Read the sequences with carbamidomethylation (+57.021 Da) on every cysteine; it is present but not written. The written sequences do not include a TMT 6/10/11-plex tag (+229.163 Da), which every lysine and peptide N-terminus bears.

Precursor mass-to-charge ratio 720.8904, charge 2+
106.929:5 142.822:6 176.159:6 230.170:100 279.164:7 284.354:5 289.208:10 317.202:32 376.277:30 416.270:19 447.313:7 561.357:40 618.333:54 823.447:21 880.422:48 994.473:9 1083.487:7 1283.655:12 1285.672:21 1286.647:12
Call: SVSDFDNAK
Posterior probability: 99%
Modified residues: only the fixed ones
Precursor error: +0.0 ppm
Share of listed intensity explained: 82%
Bond coverage: 6 of 8
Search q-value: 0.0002
Protein: Proto-oncogene tyrosine-protein kinase Src (SRC, P12931)
Protein positions: 190-198
Protein's organism: Homo sapiens
Peak annotations:
106.929 5 unknown
142.822 6 unknown
176.159 6 unknown
230.170 100 tag ion
279.164 7 unknown
284.354 5 unknown
289.208 10 a1
317.202 32 b1
376.277 30 y1
416.270 19 b2
447.313 7 y2
561.357 40 y3
618.333 54 b4
823.447 21 y5
880.422 48 b6
994.473 9 b7
1083.487 7 unknown
1283.655 12 unknown
1285.672 21 unknown
1286.647 12 unknown

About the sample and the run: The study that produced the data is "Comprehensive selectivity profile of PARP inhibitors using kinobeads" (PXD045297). Material from Homo sapiens was analysed. Conditions of this sample: material: lysate mix of HEK293, K-562, HepG2 cells and placenta; method: kinobeads pull-down, TMT labelled. The proteins had been digested by trypsin.